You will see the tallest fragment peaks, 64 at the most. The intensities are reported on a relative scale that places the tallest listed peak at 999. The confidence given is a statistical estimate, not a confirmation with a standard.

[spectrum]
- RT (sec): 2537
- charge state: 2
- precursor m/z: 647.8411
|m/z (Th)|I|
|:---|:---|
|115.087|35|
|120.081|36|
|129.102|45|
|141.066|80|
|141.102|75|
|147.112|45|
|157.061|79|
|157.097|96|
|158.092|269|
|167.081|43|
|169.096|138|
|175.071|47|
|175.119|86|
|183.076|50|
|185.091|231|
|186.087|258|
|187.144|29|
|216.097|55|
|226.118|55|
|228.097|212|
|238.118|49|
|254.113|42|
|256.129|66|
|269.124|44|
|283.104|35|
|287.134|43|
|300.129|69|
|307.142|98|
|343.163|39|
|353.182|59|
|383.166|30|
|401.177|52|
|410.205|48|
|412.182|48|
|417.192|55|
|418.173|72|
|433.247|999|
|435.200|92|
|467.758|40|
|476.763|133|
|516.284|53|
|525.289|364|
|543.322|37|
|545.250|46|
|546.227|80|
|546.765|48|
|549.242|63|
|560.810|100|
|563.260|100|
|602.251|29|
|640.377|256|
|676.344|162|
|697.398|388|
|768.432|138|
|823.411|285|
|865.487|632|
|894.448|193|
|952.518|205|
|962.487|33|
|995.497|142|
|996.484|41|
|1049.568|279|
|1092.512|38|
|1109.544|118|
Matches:
- SSAPSPAGPPSALR: 0.99
Formula: C55H91N17O19; Bonds covered: 9 of 13; Protein match: MI domain-containing protein (AXG93_960s1220, A0A176VG49); Position in protein: 620-633; Species: Marchantia polymorpha; Neutral mass: 1293.668 Da; Termini: one end was not made by the enzyme; Order taken from the database: P10-L13
Explained peaks: 175.119: y1 | 543.322: y5 | 640.377: y6 | 697.398: y7 | 768.432: y8 | 865.487: y9 | 433.247: y9(2+) | 952.518: y10 | 476.763: y10(2+) | 1049.568: y11 | 525.289: y11(2+) | 560.810: y12(2+) | 175.071: b2 | 343.163: b4 | 158.092: y1-NH3 | 467.758: y10-H2O(2+) | 516.284: y11-H2O(2+) | 157.061: b2-H2O | 228.097: b3-H2O | 412.182: b5-H2O | 141.102: int(AP-CO) | 157.097: int(PS-CO) | 167.081: int(PS-H2O) | 169.096: int(AP) | 185.091: int(PS) | 226.118: int(PAG) | 238.118: int(SAP-H2O) | 256.129: int(SAP) | 353.182: int(APSP) | 410.205: int(PSPAG)

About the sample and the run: The sample comes from Marchantia polymorpha. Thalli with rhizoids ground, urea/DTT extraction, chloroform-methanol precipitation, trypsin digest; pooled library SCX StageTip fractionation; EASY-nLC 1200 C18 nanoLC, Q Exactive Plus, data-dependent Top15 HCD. Experimental condition: run type: fraction series; material: thallus with rhizoids; pooled conditions: Tak-1, Tak-2, Mpfer-1, Mpmri-1; extract: strong cation exchange fractionation; fraction: SCX fraction 5. Protein digestion was performed with trypsin. Fragment spectra were generated by HCD and measured on Q Exactive Plus.